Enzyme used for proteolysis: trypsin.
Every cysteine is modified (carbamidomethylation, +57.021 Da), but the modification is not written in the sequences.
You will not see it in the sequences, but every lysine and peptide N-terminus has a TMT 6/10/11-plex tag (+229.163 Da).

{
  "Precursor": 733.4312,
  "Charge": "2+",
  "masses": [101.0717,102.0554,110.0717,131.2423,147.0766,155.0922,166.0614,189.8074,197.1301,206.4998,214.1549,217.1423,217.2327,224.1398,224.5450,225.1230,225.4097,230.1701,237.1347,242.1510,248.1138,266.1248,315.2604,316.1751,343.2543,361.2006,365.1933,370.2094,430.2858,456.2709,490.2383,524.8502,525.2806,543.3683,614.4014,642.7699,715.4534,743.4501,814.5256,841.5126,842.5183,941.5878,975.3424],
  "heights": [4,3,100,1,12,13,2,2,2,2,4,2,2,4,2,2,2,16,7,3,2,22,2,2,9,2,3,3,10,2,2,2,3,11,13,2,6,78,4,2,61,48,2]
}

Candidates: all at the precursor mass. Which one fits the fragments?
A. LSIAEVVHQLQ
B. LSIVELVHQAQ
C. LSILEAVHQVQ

A, namely LSIAEVVHQLQ.

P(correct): 99%
Fragment annotation: imm(Q) = 101.0717; imm(E) = 102.0554; imm(H) = 110.0717; y1+ = 147.0766; cleaved tag = 230.1701; internal VH = 237.1347; y2-H2O+ = 242.1510; internal HQ = 266.1248; a1+ = 315.2604; b1+ = 343.2543; internal VHQ = 365.1933; y3-H2O+ = 370.2094; b2+ = 430.2858; y4+ = 525.2806; b3+ = 543.3683; b4+ = 614.4014; a5+ = 715.4534; b5+ = 743.4501; a6+ = 814.5256; b6+ = 842.5183; b7+ = 941.5878